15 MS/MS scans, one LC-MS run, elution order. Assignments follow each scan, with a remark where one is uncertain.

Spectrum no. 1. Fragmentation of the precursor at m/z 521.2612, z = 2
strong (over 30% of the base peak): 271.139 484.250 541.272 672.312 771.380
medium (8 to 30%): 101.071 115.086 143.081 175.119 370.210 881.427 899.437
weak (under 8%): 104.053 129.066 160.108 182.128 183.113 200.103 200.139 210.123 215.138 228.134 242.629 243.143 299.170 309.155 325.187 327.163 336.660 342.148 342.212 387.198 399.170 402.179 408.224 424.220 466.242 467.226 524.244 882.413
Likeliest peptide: AAQVMGPPDR
Confidence in the match: 99%
Modified residues: none
Precursor error: +0.5 ppm
Intensity explained: 92%
Cleavages seen: 7 of 9
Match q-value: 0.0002
Residues the ladder does not order: P8-D9
Assignments: 175.119 y1; 387.198 y3; 484.250 y4; 541.272 y5; 672.312 y6; 336.660 y6^2; 771.380 y7; 899.437 y8; 143.081 b2; 271.139 b3; 370.210 b4; 466.242 y4-18; 467.226 y4-17; 524.244 y5-17; 881.427 y8-18; 882.413 y8-17; 115.086 a2; 243.143 a3; 342.212 a4; 200.103 internal AQ; 200.139 internal QV-28; 228.134 internal QV; 299.170 internal AQV; 101.071 imm Q; 104.053 imm M

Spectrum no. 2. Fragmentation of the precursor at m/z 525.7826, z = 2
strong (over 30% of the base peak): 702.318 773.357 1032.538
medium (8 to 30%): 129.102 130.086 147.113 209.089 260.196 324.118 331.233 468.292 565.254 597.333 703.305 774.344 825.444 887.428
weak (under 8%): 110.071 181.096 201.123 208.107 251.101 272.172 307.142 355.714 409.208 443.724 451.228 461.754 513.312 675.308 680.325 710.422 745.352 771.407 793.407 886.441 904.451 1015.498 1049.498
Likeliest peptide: QPDLEHALK
Confidence in the match: 99%
Modified residues: none
Precursor error: +0.1 ppm
Intensity explained: 64%
Cleavages seen: 8 of 8
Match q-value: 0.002
Residues the ladder does not order: none
Assignments: 147.113 y1; 260.196 y2; 331.233 y3; 468.292 y4; 597.333 y5; 710.422 y6; 355.714 y6^2; 825.444 y7; 461.754 y8^2; 904.451 b8; 129.102 y1-18; 130.086 y1-17; 208.107 b2-18; 209.089 b2-17; 324.118 b3-17; 565.254 b5-18; 702.318 b6-18; 703.305 b6-17; 773.357 b7-18; 774.344 b7-17; 886.441 b8-18; 887.428 b8-17; 443.724 b8-18^2; 451.228 internal LEHA; 110.071 imm H

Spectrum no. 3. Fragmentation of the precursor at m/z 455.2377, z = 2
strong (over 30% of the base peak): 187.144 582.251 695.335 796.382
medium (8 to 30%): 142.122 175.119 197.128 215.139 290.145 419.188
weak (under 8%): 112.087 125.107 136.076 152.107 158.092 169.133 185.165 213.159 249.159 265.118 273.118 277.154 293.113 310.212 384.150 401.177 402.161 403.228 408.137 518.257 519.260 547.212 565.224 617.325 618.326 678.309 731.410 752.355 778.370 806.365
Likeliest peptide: ITLYEDR
Confidence in the match: 50%
Other contenders: ITIYEDR (50%)
Assignments for the leading candidate: 175.119 y1; 290.145 y2; 419.188 y3; 582.251 y4; 695.335 y5; 796.382 y6; 215.139 b2; 158.092 y1-17; 273.118 y2-17; 401.177 y3-18; 402.161 y3-17; 565.224 y4-17; 678.309 y5-17; 778.370 y6-18; 197.128 b2-18; 310.212 b3-18; 187.144 a2; 249.159 internal LY-28; 265.118 internal YE-28; 277.154 internal LY; 293.113 internal YE; 408.137 internal YED; 112.087 imm R-17; 136.076 imm Y

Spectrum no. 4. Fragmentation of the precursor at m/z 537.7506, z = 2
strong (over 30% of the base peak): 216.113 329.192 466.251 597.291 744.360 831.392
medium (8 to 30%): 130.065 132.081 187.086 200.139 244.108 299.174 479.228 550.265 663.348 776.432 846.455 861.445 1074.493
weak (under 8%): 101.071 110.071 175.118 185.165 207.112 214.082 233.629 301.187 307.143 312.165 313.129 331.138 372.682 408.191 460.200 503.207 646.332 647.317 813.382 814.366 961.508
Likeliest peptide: GWSFMHPGR
Confidence in the match: 99%
Modified residues: none
Precursor error: +0.1 ppm
Intensity explained: 64%
Cleavages seen: 6 of 8
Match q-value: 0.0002
Residues the ladder does not order: G1-W2, P7-G8
Assignments: 175.118 y1; 329.192 y3; 466.251 y4; 233.629 y4^2; 597.291 y5; 744.360 y6; 372.682 y6^2; 831.392 y7; 244.108 b2; 331.138 b3; 312.165 y3-17; 813.382 y7-18; 814.366 y7-17; 313.129 b3-18; 460.200 b4-18; 216.113 a2; 1074.493 precursor; 503.207 internal SFMH; 110.071 imm H
Likely interfering peptide: LGQLLAATC(cam)K/2 at m/z 537.80, with 307.143 y2; 408.191 y3; 479.228 y4; 550.265 y5; 663.348 y6; 776.432 y7; 961.508 y9

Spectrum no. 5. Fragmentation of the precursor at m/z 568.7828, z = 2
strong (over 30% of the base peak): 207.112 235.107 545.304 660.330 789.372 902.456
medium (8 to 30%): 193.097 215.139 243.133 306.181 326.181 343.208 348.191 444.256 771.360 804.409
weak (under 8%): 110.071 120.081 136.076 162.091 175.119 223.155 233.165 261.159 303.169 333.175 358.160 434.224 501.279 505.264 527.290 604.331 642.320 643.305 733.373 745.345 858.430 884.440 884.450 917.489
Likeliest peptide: SFLEDTTPAR
Confidence in the match: 99%
Modified residues: none
Precursor error: +0.1 ppm
Intensity explained: 89%
Cleavages seen: 7 of 9
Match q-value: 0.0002
Residues the ladder does not order: S1-F2, P8-A9
Assignments: 175.119 y1; 343.208 y3; 444.256 y4; 545.304 y5; 660.330 y6; 789.372 y7; 902.456 y8; 235.107 b2; 348.191 b3; 326.181 y3-17; 527.290 y5-18; 642.320 y6-18; 643.305 y6-17; 771.360 y7-18; 884.450 y8-18; 207.112 a2; 215.139 internal LE-28; 233.165 internal FL-28; 243.133 internal LE; 261.159 internal FL; 358.160 internal LED; 120.081 imm F

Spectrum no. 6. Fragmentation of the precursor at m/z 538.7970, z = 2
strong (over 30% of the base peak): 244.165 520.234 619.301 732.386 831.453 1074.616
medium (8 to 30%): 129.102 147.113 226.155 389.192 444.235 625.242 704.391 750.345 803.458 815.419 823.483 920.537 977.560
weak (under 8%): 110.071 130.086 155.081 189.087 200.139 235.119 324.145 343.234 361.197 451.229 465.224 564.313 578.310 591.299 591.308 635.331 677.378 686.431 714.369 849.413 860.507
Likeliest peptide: SETELEKIK
Confidence in the match: 40%
Other contenders: SETELLLSGK (20%); VMLVGESGVGK selected as M+1 (5%); another sequence or form (35%)
Assignments for the leading candidate: 147.113 y1; 860.507 y7; 129.102 y1-18; 130.086 y1-17; 189.087 a2

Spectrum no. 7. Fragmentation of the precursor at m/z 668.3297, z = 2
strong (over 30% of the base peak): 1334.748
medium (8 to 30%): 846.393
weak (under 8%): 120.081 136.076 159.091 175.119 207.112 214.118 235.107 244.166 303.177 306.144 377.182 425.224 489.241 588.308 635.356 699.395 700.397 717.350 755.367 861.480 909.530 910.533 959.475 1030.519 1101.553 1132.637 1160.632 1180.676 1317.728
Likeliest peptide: YAAALEEVADGAR
Confidence in the match: 99%
Modified residues: none
Precursor error: -1.3 ppm
Intensity explained: 33%
Cleavages seen: 9 of 12
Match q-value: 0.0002
Residues the ladder does not order: Y1-A2, A9-D10, G11-A12
Assignments: 175.119 y1; 303.177 y3; 489.241 y5; 588.308 y6; 717.350 y7; 846.393 y8; 959.475 y9; 1030.519 y10; 1101.553 y11; 235.107 b2; 306.144 b3; 377.182 b4; 207.112 a2; 214.118 internal AAA; 136.076 imm Y

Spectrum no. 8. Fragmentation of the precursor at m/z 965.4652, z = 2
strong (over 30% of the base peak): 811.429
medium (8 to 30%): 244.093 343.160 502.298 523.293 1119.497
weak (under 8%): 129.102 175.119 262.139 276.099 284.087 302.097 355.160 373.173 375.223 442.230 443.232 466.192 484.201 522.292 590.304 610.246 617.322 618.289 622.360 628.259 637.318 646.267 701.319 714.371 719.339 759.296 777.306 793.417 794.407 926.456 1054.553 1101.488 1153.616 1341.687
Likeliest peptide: EGDVTSGMVKDPPDVLDR
Confidence in the match: 99%
Modified residues: none
Precursor error: +0.5 ppm
Intensity explained: 70%
Cleavages seen: 11 of 17
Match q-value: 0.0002
Residues the ladder does not order: E1-D3, V4-S6, V15-D17
Assignments: 175.119 y1; 502.298 y4; 617.322 y5; 714.371 y6; 811.429 y7; 926.456 y8; 1054.553 y9; 1153.616 y10; 1341.687 y12; 302.097 b3; 646.267 b7; 777.306 b8; 1119.497 b11; 793.417 y7-18; 794.407 y7-17; 284.087 b3-18; 484.201 b5-18; 628.259 b7-18; 759.296 b8-18; 1101.488 b11-18; 276.099 internal SGM; 373.173 internal GDVT; 522.292 internal PPDVL; 637.318 internal PPDVLD

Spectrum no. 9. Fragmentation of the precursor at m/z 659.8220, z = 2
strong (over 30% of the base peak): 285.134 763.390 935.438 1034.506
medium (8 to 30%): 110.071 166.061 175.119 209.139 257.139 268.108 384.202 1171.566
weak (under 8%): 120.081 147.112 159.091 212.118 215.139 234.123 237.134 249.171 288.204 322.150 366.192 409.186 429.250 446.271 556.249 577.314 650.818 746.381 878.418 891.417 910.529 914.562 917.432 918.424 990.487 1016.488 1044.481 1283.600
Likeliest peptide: FHVGDWMGTIR
Confidence in the match: 99%
Modified residues: none
Precursor error: +0.5 ppm
Intensity explained: 88%
Cleavages seen: 9 of 10
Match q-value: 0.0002
Residues the ladder does not order: G8-T9
Assignments: 175.119 y1; 288.204 y2; 446.271 y4; 577.314 y5; 763.390 y6; 878.418 y7; 935.438 y8; 1034.506 y9; 1171.566 y10; 285.134 b2; 384.202 b3; 556.249 b5; 917.432 y8-18; 1016.488 y9-18; 366.192 b3-18; 257.139 a2; 650.818 precursor-18^2; 209.139 internal HV-28; 215.139 internal TI; 237.134 internal HV; 110.071 imm H; 120.081 imm F; 159.091 imm W

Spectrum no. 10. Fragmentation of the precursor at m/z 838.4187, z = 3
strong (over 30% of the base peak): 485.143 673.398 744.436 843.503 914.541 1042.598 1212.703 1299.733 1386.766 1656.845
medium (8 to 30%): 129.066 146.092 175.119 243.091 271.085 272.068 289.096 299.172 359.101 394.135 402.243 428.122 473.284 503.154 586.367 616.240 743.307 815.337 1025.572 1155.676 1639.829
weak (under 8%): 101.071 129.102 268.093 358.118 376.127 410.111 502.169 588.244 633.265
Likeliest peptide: KVLVTVEEDDTIMEELVDNHGK
Confidence in the match: 50%
Other contenders: EMNGRVSQITQPGTSGQERPPSR selected as M+1 (5%); another sequence or form (45%)
Assignments for the leading candidate: 129.102 y1-18

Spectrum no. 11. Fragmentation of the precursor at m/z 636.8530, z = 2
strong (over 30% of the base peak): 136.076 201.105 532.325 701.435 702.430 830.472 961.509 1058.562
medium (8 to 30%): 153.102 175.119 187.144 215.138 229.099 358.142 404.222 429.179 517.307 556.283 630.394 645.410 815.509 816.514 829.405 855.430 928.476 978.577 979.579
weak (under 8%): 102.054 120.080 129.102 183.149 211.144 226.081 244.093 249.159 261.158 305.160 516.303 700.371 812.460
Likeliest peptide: LTPMEALLQTR
Confidence in the match: 99%
Modified residues: none
Precursor error: +0.5 ppm
Intensity explained: 53%
Cleavages seen: 8 of 10
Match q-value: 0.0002
Residues the ladder does not order: L1-T2, Q9-T10
Assignments: 175.119 y1; 404.222 y3; 517.307 y4; 630.394 y5; 701.435 y6; 830.472 y7; 961.509 y8; 1058.562 y9; 215.138 b2; 812.460 y7-18; 187.144 a2; 201.105 internal PM-28; 229.099 internal PM; 358.142 internal PME; 429.179 internal PMEA; 102.054 imm E

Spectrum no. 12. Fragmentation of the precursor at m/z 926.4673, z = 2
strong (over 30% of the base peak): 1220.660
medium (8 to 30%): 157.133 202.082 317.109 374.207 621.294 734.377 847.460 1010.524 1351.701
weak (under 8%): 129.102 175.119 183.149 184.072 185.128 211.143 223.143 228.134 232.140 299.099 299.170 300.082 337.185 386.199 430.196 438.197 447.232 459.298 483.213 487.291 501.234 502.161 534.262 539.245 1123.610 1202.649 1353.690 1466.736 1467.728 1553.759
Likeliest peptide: ALNSDMPLYILSSSQGR
Confidence in the match: 99%
Modified residues: none
Precursor error: +0.2 ppm
Intensity explained: 91%
Cleavages seen: 14 of 16
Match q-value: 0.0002
Residues the ladder does not order: A1-L2, S14-Q15
Assignments: 175.119 y1; 232.140 y2; 447.232 y4; 534.262 y5; 621.294 y6; 734.377 y7; 847.460 y8; 1010.524 y9; 1123.610 y10; 1220.660 y11; 1351.701 y12; 1466.736 y13; 1553.759 y14; 185.128 b2; 299.170 b3; 386.199 b4; 501.234 b5; 1202.649 y11-18; 157.133 a2; 183.149 internal PL-28; 184.072 internal NS-18; 202.082 internal NS; 211.143 internal PL; 228.134 internal LN; 299.099 internal NSD-18; 317.109 internal NSD; 374.207 internal PLY; 487.291 internal PLYI

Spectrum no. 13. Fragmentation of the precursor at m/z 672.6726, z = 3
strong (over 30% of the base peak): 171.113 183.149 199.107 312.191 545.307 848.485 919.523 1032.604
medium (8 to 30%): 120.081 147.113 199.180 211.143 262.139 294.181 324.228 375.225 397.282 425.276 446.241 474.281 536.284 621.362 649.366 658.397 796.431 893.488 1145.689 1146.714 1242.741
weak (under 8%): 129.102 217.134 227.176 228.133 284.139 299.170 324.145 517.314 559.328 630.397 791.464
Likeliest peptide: WHLFPPEDTPFLYPTR
Confidence in the match: 90%
Modified residues: none
Precursor error: +0.9 ppm
Intensity explained: 7%
Cleavages seen: 5 of 15
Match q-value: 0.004
Residues the ladder does not order: W1-H2, L3-T9, Y13-R16
Assignments: 536.284 y4; 649.366 y5; 796.431 y6; 893.488 y7; 324.145 b2; 120.081 imm F

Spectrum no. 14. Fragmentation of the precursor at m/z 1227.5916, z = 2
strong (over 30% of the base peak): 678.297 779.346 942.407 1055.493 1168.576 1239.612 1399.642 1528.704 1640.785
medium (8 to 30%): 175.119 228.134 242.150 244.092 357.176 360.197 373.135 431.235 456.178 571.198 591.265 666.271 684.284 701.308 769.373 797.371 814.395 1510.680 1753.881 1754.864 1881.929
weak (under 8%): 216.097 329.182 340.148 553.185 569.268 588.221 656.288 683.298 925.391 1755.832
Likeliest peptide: LNEESGALLQC(cam)ALLYTSC(cam)AGQR
Confidence in the match: 99%
Modified residues: carbamidomethylation on C11 and carbamidomethylation on C18
Precursor error: +0.3 ppm
Intensity explained: 84%
Cleavages seen: 16 of 21
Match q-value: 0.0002
Residues the ladder does not order: L1-N2, E4-S5, G6-A7, L9-Q10, G20-Q21
Assignments: 175.119 y1; 360.197 y3; 431.235 y4; 591.265 y5; 678.297 y6; 779.346 y7; 942.407 y8; 1055.493 y9; 1168.576 y10; 1239.612 y11; 1399.642 y12; 1640.785 y14; 1753.881 y15; 1881.929 y17; 228.134 b2; 357.176 b3; 701.308 b7; 814.395 b8; 1510.680 y13-17; 340.148 b3-17; 683.298 b7-18; 684.284 b7-17; 797.371 b8-17; 329.182 a3; 216.097 internal SGA; 242.150 internal LQ; 244.092 internal NE; 373.135 internal NEE

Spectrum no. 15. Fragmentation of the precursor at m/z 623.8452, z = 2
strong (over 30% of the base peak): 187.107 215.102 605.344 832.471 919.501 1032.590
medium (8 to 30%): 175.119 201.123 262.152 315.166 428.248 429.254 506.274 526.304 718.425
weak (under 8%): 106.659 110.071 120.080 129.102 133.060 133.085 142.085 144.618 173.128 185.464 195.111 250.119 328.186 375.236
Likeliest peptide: DVLSNLVMISR
Confidence in the match: 99%
Modified residues: none
Precursor error: +0.6 ppm
Intensity explained: 87%
Cleavages seen: 9 of 10
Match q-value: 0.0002
Residues the ladder does not order: D1-V2
Assignments: 175.119 y1; 262.152 y2; 375.236 y3; 506.274 y4; 605.344 y5; 718.425 y6; 832.471 y7; 919.501 y8; 1032.590 y9; 215.102 b2; 328.186 b3; 187.107 a2; 173.128 internal LS-28; 201.123 internal LS; 315.166 internal LSN; 428.248 internal LSNL

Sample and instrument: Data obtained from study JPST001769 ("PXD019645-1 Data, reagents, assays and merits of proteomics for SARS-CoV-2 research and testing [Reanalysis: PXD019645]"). Digestion: trypsin. Mass spectrometer: Orbitrap Fusion Lumos.